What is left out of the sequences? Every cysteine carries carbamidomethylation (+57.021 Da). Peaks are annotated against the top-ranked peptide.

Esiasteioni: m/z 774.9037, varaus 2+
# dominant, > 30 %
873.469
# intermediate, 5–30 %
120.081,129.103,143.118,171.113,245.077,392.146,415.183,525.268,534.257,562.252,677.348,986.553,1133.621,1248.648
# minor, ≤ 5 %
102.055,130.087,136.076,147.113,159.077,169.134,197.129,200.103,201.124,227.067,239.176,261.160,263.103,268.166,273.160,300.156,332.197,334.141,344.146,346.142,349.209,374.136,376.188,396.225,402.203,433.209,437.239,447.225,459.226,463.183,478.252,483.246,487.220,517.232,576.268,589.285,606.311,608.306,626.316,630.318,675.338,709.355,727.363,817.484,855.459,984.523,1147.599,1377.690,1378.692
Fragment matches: none made
Sequence: unidentified
Measured neutral mass: 1547.793 Da

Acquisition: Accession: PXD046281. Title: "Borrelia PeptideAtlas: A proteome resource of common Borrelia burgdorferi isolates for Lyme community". Sample species: Borreliella burgdorferi. Sample details: run type: fraction series; strain: B31-5A4; extract: total proteome, high pH reversed-phase fractionation; fraction: fraction 13.